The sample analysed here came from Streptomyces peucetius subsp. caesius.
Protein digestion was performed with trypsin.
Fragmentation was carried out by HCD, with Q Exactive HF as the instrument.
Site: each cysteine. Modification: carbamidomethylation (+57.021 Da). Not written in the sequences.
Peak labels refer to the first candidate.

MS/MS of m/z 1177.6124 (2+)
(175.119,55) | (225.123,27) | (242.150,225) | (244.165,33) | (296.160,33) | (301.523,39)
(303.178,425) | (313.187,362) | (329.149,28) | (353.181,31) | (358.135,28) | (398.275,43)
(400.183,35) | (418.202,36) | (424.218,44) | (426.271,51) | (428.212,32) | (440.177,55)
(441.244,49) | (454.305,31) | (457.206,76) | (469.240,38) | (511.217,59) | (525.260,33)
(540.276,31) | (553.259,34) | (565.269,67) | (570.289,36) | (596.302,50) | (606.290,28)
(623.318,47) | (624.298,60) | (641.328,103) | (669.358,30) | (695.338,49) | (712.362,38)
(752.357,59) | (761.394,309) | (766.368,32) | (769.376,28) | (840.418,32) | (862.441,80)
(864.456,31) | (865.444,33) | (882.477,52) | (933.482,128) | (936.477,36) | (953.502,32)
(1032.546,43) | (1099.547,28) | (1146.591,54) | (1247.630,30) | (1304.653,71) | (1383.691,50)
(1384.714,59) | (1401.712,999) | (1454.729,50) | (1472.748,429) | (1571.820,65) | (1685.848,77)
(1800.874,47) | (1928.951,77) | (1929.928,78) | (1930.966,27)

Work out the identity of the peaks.
| m/z | ion |
|---|---|
| 175.12 | y1+ +R |
| 303.18 | y3+ +GA |
| 418.20 | y4+ +D |
| 565.27 | y5+ +F |
| 761.39 | y7+ +PV |
| 862.44 | y8+ +T |
| 933.48 | y9+ +A |
| 1032.55 | y10+ +V |
| 1146.59 | y11+ +N |
| 1247.63 | y12+ +T |
| 1304.65 | y13+ +G |
| 1401.71 | y14+ +P |
| 1472.75 | y15+ +A |
| 1571.82 | y16+ +V |
| 1685.85 | y17+ +N |
| 1800.87 | y18+ +D |
| 936.48 | y19++ +A |
| 1928.95 | y20+ +G |
| 242.15 | b2+ +LQ |
| 313.19 | b3+ +A |
| 426.27 | b4+ +I |
| 669.36 | b7+ +GAD |
| 882.48 | b9+ +NV |
| 953.50 | b10+ +A |
| 1383.69 | y14-H2O+ |
| 1454.73 | y15-H2O+ |
| 225.12 | b2-NH3+ |
| 296.16 | b3-NH3+ |
| 766.37 | b8-NH3+ |
| 864.46 | b9-H2O+ |
| 865.44 | b9-NH3+ |
| 398.28 | a4+ |
| 358.14 | internal GADN |
| 400.18 | internal ADNV |
| 469.24 | internal PGTNV |
| 540.28 | internal PGTNVA |

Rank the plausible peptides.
{"LQAIGADNVAPGTNVATPVFDGAR": "secure, 99%"}